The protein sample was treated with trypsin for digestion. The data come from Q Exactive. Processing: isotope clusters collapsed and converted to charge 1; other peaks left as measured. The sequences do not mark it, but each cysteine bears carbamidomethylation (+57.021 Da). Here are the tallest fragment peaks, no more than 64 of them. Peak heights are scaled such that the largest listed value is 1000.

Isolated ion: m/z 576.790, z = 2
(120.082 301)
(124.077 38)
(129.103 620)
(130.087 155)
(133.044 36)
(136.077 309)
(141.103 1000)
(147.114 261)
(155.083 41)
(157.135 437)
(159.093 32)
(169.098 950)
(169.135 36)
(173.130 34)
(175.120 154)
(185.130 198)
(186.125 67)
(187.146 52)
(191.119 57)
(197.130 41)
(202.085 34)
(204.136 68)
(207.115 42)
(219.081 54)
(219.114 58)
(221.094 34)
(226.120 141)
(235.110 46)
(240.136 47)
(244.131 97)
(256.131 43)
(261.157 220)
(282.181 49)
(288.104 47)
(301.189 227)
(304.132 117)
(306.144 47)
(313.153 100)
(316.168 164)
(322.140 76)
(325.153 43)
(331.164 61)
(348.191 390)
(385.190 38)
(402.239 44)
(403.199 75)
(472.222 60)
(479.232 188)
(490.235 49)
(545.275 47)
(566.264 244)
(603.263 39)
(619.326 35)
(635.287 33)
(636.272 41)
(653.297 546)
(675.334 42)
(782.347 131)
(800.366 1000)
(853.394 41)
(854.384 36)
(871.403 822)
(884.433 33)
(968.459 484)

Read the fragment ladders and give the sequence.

Precursor at m/z 576.790 and 2+, hence neutral mass 1151.565 Da.

y ladder as read from the C-terminus, with water plus a proton (19.018) as the base:
y1 147.114: +128.096 = K
y2 261.157: +114.043 = N
y3 348.191: +87.034 = S
y4 479.232: +131.041 = M
y5 566.264: +87.032 = S
y6 653.297: +87.033 = S
y7 800.366: +147.069 = F
y8 871.403: +71.037 = A
y9 968.459: +97.056 = P
Whole peptide (MH+) minus the last y ion: 184.11 = a mass that would fit A + L/I

b ladder from the N-terminus, baseline proton = 1.007:
b2 185.130: +184.123 = a mass that would fit A + L/I
b3 282.181: +97.051 = P

So far the sequence reads {184.123}PAFSSMSNK, with masses in place of the unread parts.

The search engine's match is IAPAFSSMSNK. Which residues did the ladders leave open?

184.123 Da is IA, whose residues add up to 184.121.
The peptide's calculated mass is 1151.564 Da.

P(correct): 99%
Annotation: 120.08 F immonium | 129.10 y1-18 | 130.09 y1-17 | 141.10 int. AP-28 | 147.11 y1 | 157.14 a2 | 169.10 int. AP | 185.13 b2 | 191.12 int. AF-28 | 202.09 int. SN | 207.12 int. FS-28 | 219.08 int. SM | 219.11 int. AF | 235.11 int. FS | 240.14 int. APA | 244.13 y2-17 | 261.16 y2 | 282.18 b3 | 304.13 int. FSS-18 | 306.14 int. AFS | 316.17 int. PAF | 322.14 int. FSS | 331.16 y3-17 | 348.19 y3 | 403.20 int. PAFS | 479.23 y4 | 490.24 int. PAFSS | 566.26 y5 | 635.29 y6-18 | 636.27 y6-17 | 653.30 y6 | 800.37 y7 | 853.39 y8-18 | 854.38 y8-17 | 871.40 y8 | 968.46 y9